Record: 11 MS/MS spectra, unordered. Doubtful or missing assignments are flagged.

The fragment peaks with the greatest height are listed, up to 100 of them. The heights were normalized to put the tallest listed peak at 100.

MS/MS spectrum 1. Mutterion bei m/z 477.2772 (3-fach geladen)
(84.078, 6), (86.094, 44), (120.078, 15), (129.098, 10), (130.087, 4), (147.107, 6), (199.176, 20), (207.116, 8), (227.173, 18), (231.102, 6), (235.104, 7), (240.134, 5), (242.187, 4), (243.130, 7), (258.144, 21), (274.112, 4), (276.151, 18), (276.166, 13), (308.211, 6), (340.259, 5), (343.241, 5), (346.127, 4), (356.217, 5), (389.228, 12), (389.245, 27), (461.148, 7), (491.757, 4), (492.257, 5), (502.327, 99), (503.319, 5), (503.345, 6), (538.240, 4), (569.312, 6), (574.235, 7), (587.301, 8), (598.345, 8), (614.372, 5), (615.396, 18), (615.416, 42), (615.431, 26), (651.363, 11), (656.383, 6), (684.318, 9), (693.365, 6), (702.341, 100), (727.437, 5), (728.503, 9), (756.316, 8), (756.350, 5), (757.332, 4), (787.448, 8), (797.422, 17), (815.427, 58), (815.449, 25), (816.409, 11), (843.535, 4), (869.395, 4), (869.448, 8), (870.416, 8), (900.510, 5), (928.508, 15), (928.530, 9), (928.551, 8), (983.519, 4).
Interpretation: KLTEDDLILLEK
How sure: 99%
Runners-up: -
PTMs: none | Elemental formula: C64H112N14O22
Labelled peaks: 86.09: imm. L/I, 130.09: y1-NH3, 231.10: int. TE, 242.19: b2, 258.14: y2-H2O, 276.15: y2, 308.21: y5(2+), 343.24: b3, 346.13: int. TED, 389.25: y3, 502.33: y4, 587.30: b5, 615.42: y5, 651.36: y11(2+), 684.32: b6-H2O, 702.34: b6, 728.50: y6, 797.42: b7-H2O, 815.43: b7, 843.54: y7, 900.51: a8, 928.51: b8

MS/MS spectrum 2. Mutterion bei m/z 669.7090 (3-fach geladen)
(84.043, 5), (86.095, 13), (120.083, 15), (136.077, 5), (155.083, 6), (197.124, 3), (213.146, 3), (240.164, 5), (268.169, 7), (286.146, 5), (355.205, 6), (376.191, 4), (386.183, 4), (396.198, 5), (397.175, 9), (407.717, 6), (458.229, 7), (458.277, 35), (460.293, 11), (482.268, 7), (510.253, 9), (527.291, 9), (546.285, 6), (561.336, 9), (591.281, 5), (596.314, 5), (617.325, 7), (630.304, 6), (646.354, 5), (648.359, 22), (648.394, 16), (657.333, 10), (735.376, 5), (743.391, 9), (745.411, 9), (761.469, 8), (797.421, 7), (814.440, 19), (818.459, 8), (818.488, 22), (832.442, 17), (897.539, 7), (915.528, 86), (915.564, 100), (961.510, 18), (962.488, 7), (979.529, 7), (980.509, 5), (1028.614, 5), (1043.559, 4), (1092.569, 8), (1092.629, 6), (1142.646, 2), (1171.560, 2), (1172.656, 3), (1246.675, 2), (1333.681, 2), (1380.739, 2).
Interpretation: QLGDLFASFLPGISTALTR
How sure: 90%
Runners-up: -
PTMs: none | Elemental formula: C92H147N23O27
Labelled peaks: 84.04: imm. Q-NH3, 86.10: imm. L/I, 120.08: imm. F, 397.18: b4-NH3, 460.29: y4, 510.25: b5-NH3, 527.29: b5, 561.34: y5, 648.36: y6, 657.33: b6-NH3, 818.46: y8, 915.53: y9, 1028.61: y10, 1092.57: b10

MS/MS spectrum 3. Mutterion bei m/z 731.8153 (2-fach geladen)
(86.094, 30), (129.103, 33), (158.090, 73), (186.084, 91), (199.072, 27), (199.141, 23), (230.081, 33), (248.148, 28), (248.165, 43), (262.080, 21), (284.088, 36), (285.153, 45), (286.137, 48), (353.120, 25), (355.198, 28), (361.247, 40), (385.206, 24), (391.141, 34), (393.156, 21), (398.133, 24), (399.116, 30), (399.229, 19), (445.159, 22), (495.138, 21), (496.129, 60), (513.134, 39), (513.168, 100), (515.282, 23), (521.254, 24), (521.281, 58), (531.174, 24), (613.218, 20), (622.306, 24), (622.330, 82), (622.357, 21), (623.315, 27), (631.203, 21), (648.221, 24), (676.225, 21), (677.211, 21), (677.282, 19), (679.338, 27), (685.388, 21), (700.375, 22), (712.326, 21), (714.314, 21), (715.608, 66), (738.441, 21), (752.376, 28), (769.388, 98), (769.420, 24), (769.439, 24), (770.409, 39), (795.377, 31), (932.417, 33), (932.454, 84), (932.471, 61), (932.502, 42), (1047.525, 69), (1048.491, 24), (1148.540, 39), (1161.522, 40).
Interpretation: EGDNDYFTC(cam)ITK
How sure: 99%
Runners-up: -
PTMs: carbamidomethylation on C9 | Elemental formula: C62H91N15O24S
Labelled peaks: 86.09: imm. L/I, 129.10: y1-H2O, 248.17: y2, 284.09: b3-H2O, 361.25: y3, 385.21: y6(2+), 398.13: b4-H2O, 399.12: b4-NH3, 513.17: b5-H2O, 521.28: y4, 531.17: b5, 622.33: y5, 676.23: b6-H2O, 677.21: b6-NH3, 752.38: y6-NH3, 769.39: y6, 932.45: y7, 1161.52: y9

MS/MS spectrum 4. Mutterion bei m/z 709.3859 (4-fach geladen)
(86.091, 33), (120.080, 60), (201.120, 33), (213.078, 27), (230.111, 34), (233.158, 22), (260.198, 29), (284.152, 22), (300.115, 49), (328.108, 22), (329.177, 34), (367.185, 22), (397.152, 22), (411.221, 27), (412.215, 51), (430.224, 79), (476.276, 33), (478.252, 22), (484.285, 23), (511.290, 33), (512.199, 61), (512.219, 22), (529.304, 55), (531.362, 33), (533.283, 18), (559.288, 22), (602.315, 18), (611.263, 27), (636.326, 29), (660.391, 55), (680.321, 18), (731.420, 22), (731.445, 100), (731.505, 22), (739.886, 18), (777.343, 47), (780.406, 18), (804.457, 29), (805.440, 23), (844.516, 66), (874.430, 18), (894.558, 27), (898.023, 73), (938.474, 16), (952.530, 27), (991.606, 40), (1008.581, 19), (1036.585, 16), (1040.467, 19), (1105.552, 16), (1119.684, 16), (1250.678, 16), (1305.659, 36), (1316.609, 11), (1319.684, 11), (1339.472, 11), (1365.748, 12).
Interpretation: TVTQVPSDPDPPAPLAEGAFLAEASLLK
How sure: 90%
Runners-up: -
PTMs: none | Elemental formula: C128H204N30O42
Labelled peaks: 120.08: imm. F, 201.12: b2, 260.20: y2, 411.22: int. PLAE, 412.22: b4-H2O, 430.22: b4, 511.29: b5-H2O, 512.20: int. PSDPD, 529.30: b5, 660.39: y6, 731.42: y7, 844.52: y8

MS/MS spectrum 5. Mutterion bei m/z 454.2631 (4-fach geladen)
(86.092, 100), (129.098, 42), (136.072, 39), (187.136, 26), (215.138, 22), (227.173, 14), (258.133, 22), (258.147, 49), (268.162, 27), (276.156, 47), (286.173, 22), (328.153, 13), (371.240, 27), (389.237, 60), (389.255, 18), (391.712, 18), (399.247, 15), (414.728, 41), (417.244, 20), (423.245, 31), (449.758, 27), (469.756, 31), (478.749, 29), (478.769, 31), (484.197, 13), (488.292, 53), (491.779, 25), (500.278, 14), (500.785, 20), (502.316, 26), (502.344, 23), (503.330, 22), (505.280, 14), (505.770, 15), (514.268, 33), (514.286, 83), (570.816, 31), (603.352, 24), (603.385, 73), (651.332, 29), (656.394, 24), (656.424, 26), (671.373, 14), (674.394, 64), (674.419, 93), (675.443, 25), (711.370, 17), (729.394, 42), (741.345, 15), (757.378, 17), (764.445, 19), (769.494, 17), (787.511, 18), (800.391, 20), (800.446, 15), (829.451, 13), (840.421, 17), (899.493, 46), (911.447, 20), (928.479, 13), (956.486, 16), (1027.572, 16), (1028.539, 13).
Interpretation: VKKEDEVQAIATLIEK
How sure: 90%
Runners-up: -
PTMs: none | Elemental formula: C80H140N20O27
Labelled peaks: 258.15: y2-H2O, 268.16: int. IAT-H2O, 276.16: y2, 286.17: int. IAT, 389.24: y3, 414.73: b7(2+), 449.76: parent-H2O(4+), 469.76: b8-H2O(2+), 478.75: b8(2+), 502.32: y4, 505.77: b9-NH3(2+), 514.27: b9(2+), 570.82: b10(2+), 656.39: y6-H2O, 674.42: y6, 711.37: b6-H2O, 769.49: y7-H2O, 956.49: b8

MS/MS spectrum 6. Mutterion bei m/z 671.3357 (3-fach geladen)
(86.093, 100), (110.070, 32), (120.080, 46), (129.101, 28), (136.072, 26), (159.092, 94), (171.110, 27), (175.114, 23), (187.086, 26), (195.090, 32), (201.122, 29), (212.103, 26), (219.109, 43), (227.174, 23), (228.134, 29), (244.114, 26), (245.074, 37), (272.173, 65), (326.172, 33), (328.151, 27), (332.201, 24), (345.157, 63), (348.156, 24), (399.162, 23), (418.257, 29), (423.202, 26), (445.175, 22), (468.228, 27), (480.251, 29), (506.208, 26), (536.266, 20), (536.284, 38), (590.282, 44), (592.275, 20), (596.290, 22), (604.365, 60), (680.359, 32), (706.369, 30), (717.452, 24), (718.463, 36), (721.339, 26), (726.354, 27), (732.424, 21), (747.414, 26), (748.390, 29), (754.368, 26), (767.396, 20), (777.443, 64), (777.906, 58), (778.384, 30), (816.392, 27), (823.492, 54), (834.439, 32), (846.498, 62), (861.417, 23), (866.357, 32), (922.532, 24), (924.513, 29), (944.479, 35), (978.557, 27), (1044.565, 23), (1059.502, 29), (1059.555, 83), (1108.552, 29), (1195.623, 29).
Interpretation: TGWLINMHPTEILDEDK
How sure: 90%
Runners-up: -
PTMs: none | Elemental formula: C89H138N22O29S
Labelled peaks: 110.07: imm. H, 129.10: y1-H2O, 159.09: imm. W, 187.09: y3-H2O(2+), 345.16: b3, 468.23: b8-H2O(2+), 506.21: y4, 590.28: y10-NH3(2+), 721.34: y12(2+), 816.39: b7, 861.42: y7, 1059.50: y9

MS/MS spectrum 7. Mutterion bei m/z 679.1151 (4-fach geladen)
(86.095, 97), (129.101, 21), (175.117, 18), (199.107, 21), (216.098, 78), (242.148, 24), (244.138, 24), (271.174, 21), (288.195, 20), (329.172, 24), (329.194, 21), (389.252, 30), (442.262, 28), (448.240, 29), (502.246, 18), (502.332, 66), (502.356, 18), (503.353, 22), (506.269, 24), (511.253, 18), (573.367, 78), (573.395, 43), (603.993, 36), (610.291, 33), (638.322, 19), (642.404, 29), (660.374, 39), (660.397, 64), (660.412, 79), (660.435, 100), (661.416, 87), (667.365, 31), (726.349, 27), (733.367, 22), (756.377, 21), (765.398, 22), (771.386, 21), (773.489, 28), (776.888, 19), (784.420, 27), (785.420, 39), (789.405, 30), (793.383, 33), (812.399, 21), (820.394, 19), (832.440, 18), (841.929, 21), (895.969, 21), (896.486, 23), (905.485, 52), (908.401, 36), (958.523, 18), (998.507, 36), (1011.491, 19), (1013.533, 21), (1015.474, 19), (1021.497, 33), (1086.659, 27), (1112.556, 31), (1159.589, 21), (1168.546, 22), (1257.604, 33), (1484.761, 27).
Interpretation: TNIQNLNQLREDELGSDISALTLR
How sure: 90%
Runners-up: -
PTMs: none | Elemental formula: C113H193N35O42
Labelled peaks: 86.10: imm. L/I, 175.12: y1, 216.10: b2, 271.17: y2-NH3, 389.25: y3, 502.33: y4, 573.37: y5, 642.40: y6-H2O, 660.40: y6, 773.49: y7, 832.44: b14-H2O(2+), 958.52: y17(2+)

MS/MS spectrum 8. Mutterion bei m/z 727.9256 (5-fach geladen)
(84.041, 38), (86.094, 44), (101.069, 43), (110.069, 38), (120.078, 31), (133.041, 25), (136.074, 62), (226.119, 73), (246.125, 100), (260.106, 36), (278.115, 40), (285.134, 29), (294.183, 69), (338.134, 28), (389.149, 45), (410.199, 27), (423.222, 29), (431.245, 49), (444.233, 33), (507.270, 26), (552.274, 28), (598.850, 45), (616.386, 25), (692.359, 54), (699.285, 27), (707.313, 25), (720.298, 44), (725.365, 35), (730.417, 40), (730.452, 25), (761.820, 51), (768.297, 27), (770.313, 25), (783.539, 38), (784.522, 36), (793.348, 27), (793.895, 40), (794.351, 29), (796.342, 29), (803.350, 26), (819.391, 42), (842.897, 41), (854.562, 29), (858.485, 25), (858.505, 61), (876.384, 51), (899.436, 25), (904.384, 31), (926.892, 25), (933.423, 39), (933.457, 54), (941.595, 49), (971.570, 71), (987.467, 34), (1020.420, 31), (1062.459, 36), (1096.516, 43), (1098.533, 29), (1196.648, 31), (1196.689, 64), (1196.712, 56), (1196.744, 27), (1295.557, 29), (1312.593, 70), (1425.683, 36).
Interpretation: SPQPPVEEEDEHFDDTVVC(cam)LDTYNC(cam)DLHFK
How sure: 60%
Runners-up: -
Labelled peaks: 86.09: imm. L/I, 110.07: imm. H, 120.08: imm. F, 136.07: imm. Y, 294.18: y2, 410.20: b4, 431.25: y3, 793.35: y12(2+), 819.39: y6, 842.90: y13(2+), 926.89: b16(2+), 933.42: y7, 1096.52: y8, 1295.56: y10-NH3, 1312.59: y10, 1425.68: y11

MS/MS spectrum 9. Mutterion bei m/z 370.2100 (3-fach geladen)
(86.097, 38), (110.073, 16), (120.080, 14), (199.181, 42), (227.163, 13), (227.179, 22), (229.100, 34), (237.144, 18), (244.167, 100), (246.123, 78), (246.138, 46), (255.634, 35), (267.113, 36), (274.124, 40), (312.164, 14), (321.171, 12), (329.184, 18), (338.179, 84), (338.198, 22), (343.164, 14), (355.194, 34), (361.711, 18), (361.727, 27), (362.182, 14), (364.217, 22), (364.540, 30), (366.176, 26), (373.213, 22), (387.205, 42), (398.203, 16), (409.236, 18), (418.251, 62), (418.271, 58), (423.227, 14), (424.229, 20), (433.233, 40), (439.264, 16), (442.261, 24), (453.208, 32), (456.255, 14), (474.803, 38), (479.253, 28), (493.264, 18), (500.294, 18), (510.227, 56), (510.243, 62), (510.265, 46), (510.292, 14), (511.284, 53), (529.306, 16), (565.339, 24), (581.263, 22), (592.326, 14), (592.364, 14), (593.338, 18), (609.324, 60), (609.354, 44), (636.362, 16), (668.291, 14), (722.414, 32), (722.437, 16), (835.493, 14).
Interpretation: C(cam)LLLVHEPK
How sure: 99%
Runners-up: -
PTMs: carbamidomethylation on C1 | Elemental formula: C50H85N13O13S
Labelled peaks: 86.10: imm. L/I, 110.07: imm. H, 244.17: y2, 246.12: a2, 255.63: y4(2+), 274.12: b2, 355.19: y3-H2O, 361.71: y6(2+), 364.54: parent-NH3(3+), 366.18: int. VHE, 373.21: y3, 387.21: b3, 418.25: y7(2+), 424.23: b7-H2O(2+), 433.23: b7(2+), 474.80: y8(2+), 500.29: b4, 510.27: y4, 609.32: y5, 722.41: y6, 835.49: y7

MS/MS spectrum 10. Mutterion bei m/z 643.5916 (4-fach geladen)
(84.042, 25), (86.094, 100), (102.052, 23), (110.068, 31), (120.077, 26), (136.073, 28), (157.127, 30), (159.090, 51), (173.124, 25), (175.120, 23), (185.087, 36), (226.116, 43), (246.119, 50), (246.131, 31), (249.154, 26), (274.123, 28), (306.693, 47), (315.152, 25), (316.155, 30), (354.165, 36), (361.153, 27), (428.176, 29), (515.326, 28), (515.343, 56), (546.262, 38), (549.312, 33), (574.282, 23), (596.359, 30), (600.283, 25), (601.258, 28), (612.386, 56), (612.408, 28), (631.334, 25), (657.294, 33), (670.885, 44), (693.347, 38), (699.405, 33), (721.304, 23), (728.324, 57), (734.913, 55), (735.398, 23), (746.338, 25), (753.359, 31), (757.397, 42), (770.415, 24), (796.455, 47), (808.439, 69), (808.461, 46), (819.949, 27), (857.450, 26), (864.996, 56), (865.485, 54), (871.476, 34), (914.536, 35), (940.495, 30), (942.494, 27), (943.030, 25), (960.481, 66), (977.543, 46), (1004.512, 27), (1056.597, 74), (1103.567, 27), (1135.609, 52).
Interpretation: TGADTTAAGPLFQQRPYPSPGAVLR
How sure: 99%
Runners-up: -
PTMs: none | Elemental formula: C114H179N33O35
Labelled peaks: 86.09: imm. L/I, 136.07: imm. Y, 175.12: y1, 306.69: y6(2+), 428.18: b5-H2O, 515.33: y5, 612.39: y6, 670.89: y12(2+), 699.41: y7, 728.32: b9-H2O, 734.91: y13(2+), 746.34: b9, 796.46: y8, 808.44: y14(2+), 865.00: y15(2+), 942.49: y9-NH3, 977.54: y18(2+), 1056.60: y10

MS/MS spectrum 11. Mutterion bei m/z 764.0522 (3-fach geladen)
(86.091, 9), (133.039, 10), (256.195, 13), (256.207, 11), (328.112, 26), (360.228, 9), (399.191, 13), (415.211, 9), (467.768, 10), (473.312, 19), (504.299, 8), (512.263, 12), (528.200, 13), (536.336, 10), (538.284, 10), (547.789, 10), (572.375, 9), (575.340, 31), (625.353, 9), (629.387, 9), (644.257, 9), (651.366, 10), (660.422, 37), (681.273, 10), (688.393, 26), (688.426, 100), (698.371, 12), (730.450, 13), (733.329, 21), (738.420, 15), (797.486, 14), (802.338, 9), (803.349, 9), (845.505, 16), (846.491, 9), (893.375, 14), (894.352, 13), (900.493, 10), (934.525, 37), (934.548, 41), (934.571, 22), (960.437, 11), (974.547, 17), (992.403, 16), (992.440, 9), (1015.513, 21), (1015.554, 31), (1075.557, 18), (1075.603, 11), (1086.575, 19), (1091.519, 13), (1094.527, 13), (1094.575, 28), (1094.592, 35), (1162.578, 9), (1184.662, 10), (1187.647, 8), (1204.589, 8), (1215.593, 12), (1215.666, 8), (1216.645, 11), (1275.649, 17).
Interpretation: RVTFALPDDAETEDTGVLNVK
How sure: 90%
Runners-up: -
PTMs: none | Elemental formula: C99H160N26O36
Labelled peaks: 328.11: int. PDD, 360.23: y3, 473.31: y4, 504.30: b4, 538.28: y10(2+), 572.38: y5, 575.34: b5, 629.39: y6, 660.42: a6, 688.43: b6, 730.45: y7, 900.49: b8, 1015.51: b9, 1075.56: y10, 1086.58: b10, 1204.59: y11, 1215.59: b11, 1275.65: y12

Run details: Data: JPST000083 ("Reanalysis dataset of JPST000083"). Taxon: Homo sapiens. Protein cleavage by trypsin. Tandem mass spectra were obtained on TripleTOF 5600.